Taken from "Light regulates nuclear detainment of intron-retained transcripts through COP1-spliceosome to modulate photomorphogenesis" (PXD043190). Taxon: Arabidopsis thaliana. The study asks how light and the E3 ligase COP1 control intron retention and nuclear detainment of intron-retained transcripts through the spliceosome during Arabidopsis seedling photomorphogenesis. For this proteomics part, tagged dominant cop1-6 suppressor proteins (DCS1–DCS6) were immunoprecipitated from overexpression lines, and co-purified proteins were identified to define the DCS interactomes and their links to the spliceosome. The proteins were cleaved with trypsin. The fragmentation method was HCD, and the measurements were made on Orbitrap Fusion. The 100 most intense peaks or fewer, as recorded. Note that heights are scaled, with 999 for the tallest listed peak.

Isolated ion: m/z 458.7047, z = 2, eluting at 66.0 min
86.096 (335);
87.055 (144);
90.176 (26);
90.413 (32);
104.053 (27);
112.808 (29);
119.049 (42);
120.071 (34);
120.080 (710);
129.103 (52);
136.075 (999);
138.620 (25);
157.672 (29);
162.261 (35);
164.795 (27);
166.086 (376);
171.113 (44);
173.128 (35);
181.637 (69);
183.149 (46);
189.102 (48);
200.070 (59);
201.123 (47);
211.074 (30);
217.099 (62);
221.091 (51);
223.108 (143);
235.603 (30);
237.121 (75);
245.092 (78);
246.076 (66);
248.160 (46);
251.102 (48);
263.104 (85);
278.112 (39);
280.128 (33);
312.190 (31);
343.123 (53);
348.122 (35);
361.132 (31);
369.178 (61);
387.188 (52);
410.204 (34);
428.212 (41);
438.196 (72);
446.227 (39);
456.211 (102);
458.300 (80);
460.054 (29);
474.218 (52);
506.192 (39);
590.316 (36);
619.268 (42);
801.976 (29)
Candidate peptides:
- LGTDSYNF (98%)
Mods: none
Calculated mass: 915.3974 Da
Mass error: -2.8 ppm
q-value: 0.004
Residues whose order the peaks leave open: L1-G2, T3-D4
Peak assignments:
L/I immonium 86.096
N immonium 87.055
F immonium 120.080
Y immonium 136.075
y1+ 166.086
b2+ 171.113
internal SY-CO 223.108
internal SY 251.102
y2-NH3+ 263.104
internal YN 278.112
y2+ 280.128
internal GTDS 361.132
b4-H2O+ 369.178
b4+ 387.188
a5+ 446.227
b5-H2O+ 456.211
b5+ 474.218
b6-H2O+ 619.268